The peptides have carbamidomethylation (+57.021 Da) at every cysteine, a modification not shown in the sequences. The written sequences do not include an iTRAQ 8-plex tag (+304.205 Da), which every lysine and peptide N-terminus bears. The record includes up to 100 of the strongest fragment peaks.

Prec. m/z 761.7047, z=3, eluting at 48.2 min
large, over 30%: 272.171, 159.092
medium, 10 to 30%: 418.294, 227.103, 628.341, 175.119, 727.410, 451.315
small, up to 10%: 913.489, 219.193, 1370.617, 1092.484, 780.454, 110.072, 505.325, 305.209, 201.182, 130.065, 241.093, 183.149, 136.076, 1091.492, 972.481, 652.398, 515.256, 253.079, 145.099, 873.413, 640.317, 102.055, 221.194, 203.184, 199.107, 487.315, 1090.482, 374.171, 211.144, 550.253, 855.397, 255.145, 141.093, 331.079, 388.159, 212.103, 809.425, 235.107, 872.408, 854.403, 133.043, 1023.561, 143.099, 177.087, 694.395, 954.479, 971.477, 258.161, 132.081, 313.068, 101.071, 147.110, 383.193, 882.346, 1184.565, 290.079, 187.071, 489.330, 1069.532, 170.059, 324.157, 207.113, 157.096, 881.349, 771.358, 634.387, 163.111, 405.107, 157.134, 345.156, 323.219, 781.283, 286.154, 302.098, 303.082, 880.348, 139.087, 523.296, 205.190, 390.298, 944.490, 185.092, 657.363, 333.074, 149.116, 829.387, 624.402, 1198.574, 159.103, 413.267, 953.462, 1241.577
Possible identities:
#1 LSFQCEDGEWVIQDPR | very strong
Mods: only the fixed ones | Elemental formula: C93[13C]7H151N26[15N]O32S | Calculated monoisotopic mass: 2282.0944 Da | Backbone bonds with an ion: 13 of 15 | Precursor neutral mass: 2282.092 Da
Ions assigned: 101.071 -> imm(Q); 102.055 -> imm(E); 133.043 -> imm(C(cam)); 159.092 -> imm(W); 175.119 -> y1; 187.071 -> int(GE); 207.113 -> int(SF-28); 235.107 -> int(SF); 255.145 -> y2-17; 258.161 -> int(WV-28); 272.171 -> y2; 286.154 -> int(WV); 290.079 -> int(CE); 302.098 -> int(EDG); 390.298 -> a1; 405.107 -> int(CED); 418.294 -> b1; 487.315 -> b2-18; 505.325 -> b2; 515.256 -> y4; 624.402 -> a3; 628.341 -> y5; 634.387 -> b3-18; 652.398 -> b3; 727.410 -> y6; 780.454 -> b4; 913.489 -> y7; 1069.532 -> b6; 1184.565 -> b7; 1241.577 -> b8; 1370.617 -> b9

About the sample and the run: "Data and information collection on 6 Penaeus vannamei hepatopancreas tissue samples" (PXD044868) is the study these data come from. Biological source: Penaeus vannamei. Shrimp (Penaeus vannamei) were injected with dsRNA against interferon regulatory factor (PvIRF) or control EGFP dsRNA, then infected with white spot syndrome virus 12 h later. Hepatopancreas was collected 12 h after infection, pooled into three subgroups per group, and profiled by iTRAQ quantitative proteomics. Sample details: material: hepatopancreas; treatment: white spot syndrome virus infection; time: 12 h post infection. Cleavage enzyme: trypsin. MS/MS acquired on Q Exactive HF.